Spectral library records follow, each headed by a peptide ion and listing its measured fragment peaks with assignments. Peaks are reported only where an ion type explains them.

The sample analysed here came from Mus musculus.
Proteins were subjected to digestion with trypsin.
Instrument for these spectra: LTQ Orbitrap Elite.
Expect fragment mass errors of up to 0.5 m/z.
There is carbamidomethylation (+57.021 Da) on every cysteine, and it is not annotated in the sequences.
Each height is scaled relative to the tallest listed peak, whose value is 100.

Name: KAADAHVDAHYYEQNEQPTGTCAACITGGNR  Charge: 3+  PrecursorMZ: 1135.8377
(504.27, 8) (y5)
(617.48, 8) (y6)
(718.35, 15) (y14++ or b19-NH3+++)
(777.52, 20) (y7)
(808.50, 18) (b8)
(857.80, 32) (b15++)
(913.21, 15) (b16-H2O++)
(1016.45, 9) (b10)
(1034.81, 8) (b18++)
(1079.55, 23) (y10)
(1080.60, 9) (y10 isotope)
(1085.33, 20) (b19++)
(1179.68, 12) (b11)
(1180.63, 18) (y11)
(1181.63, 8) (y11 isotope)
(1237.61, 18) (y12)
(1238.67, 16) (y12 isotope)
(1264.33, 9) (y22++)
(1315.50, 25) (b24++)
(1417.79, 8) (y14-H2O)
(1435.80, 100) (y14)
(1436.81, 72) (y14 isotope)
(1451.92, 15) (b26++)
(1475.50, 14) (y26++)
(1511.04, 27) (y27++)
(1563.82, 9) (y15)
(1564.88, 9) (y15 isotope)
Confidence in the match: confident, 99%

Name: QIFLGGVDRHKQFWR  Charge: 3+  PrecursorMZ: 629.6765
(224.11, 5) (b2-H2O)
(372.23, 5) (b3-NH3)
(529.58, 37) (y7++)
(587.07, 8) (y8++ or y14+++)
(618.30, 98) (y4-H2O)
(664.88, 11) (y10++)
(693.74, 67) (y11++)
(823.80, 100) (y13++)
Confidence in the match: confident, 99%